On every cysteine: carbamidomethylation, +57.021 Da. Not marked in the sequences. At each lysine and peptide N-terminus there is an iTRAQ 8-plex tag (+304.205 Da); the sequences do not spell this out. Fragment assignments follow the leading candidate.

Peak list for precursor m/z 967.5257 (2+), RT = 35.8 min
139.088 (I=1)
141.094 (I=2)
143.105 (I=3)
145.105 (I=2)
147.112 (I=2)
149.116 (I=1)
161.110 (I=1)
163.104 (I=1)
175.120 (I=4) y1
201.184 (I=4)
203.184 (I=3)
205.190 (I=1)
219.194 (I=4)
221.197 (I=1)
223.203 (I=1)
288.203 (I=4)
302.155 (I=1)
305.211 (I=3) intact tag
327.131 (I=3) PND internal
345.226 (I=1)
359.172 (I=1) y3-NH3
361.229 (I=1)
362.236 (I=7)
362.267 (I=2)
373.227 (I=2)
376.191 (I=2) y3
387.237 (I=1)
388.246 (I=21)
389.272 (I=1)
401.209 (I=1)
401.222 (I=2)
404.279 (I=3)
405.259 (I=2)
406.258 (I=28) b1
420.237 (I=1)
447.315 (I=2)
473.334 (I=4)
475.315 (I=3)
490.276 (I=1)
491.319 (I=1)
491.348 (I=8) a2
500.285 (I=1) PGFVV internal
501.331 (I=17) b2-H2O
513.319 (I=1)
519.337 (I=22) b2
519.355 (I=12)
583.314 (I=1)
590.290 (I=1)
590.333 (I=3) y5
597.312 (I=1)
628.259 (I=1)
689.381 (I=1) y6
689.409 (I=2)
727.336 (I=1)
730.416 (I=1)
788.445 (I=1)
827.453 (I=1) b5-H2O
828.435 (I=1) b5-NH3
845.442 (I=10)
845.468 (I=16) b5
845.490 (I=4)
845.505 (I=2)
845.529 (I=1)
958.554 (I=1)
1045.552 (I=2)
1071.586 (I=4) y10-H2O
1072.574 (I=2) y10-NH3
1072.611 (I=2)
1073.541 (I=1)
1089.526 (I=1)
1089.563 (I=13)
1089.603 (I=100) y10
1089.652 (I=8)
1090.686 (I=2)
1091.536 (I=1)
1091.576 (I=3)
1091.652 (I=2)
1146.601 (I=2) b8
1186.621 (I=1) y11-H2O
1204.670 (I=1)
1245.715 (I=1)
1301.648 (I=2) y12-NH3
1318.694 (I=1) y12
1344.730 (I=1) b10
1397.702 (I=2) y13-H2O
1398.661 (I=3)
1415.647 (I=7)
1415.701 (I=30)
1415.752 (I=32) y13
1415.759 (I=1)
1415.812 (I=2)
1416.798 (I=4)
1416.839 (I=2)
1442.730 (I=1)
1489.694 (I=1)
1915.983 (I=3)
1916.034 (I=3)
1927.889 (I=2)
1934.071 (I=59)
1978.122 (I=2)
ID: TIPNDPGFVVTLSNR, probability 0.99
PTMs: only the fixed ones
Mass error: -10.7 ppm
Backbone bonds with an ion: 9 of 14
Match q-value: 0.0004
Protein match: Ubiquitin carboxyl-terminal hydrolase 7 (USP7, A0ABI7WNU8)
Residues: 807-821
Organism: Felis catus
Order not shown by the fragments: N4-D5, P6-F8, T11-L12, S13-N14

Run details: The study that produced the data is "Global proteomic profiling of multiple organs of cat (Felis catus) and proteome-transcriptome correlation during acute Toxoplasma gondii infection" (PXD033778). The sample derives from Felis catus. Recorded for this sample: time: 7 days post-infection. Cleaved with trypsin. Source instrument: TripleTOF 5600.